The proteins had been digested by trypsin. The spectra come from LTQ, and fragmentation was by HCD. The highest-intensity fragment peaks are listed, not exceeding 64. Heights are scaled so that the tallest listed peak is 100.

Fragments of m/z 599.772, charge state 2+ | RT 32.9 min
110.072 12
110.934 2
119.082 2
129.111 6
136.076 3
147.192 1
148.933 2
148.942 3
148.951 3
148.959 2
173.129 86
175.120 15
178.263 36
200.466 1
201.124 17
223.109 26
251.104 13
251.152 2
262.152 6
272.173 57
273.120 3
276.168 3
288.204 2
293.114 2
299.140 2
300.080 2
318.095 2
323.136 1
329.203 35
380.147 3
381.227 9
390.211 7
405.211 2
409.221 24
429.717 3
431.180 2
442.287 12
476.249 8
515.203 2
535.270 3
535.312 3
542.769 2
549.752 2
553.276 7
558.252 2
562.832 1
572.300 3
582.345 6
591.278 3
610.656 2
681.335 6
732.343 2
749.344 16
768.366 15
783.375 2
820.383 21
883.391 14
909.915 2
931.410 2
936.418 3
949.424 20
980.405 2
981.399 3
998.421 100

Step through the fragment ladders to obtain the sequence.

With m/z 599.772 and charge 2+, the precursor has a neutral mass of 1197.529 Da.

y series, C-terminal residue first, counted from water plus a proton (19.018):
y1 175.120: +156.102 = R
y2 262.152: +87.032 = S
y3 390.211: +128.059 = Q
y4 553.276: +163.065 = Y
y5 681.335: +128.059 = Q
y6 768.366: +87.031 = S
y7 883.391: +115.025 = D
y8 998.421: +115.030 = D
Last y ion to MH+: 200.12 = a mass that would fit L/I + S, or T + V

b ladder from the N-terminus, baseline proton = 1.007:
b2 201.124: +200.117 = a mass that would fit L/I + S, or T + V
b4 431.180: +230.056 = perhaps D + D

So far the sequence reads {200.117}DDSQYQSR, with masses in place of the unread parts.

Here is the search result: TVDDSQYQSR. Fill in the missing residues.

- TV: calculated 200.116, observed 200.117
Peptide mass: 1197.526 Da (calculated).

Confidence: 99%
Ions assigned: 136.08 immonium Y; 173.13 a2; 175.12 y1; 201.12 b2; 262.15 y2; 318.10 internal-DDS; 390.21 y3; 431.18 b4; 535.27 y4-H2O; 553.28 y4; 681.34 y5; 768.37 y6; 883.39 y7; 980.41 y8-H2O; 981.40 y8-NH3; 998.42 y8